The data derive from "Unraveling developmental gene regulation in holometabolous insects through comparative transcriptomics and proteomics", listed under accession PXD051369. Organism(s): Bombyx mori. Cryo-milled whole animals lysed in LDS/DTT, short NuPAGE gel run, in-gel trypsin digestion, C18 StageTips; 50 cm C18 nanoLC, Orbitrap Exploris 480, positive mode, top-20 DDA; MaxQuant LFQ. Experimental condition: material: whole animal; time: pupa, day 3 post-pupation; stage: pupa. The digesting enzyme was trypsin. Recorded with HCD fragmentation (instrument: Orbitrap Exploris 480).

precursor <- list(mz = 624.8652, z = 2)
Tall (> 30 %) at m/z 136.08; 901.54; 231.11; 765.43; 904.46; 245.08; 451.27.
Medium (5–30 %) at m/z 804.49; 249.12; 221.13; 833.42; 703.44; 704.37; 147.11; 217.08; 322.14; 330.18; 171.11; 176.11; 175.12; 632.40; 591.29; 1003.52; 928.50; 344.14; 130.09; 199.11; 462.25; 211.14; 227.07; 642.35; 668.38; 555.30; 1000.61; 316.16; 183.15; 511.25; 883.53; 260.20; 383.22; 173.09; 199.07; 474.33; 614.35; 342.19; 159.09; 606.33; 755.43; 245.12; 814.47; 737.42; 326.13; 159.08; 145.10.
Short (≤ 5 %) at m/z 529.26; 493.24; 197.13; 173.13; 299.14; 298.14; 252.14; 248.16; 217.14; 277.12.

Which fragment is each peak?
y_1-NH3 130.09
y_1 147.11
a_2 221.13
b_2-H2O 231.11
b_2 249.12
y_2 260.20
b_3-H2O 330.18
y_9 2+ 451.27
y_4 474.33
internal PTAGTT 529.26
y_6 632.40
y_7 703.44
y_8 804.49
y_9-H2O 883.53
y_9 901.54
y_10 1000.61

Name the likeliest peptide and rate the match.
1. FTVPTAGTTLLK [0.99]

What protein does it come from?
Arrestin C-terminal-like domain-containing protein (A0A8R2G7S1), residues 446 to 457.

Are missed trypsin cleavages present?
Missed cleavages: none.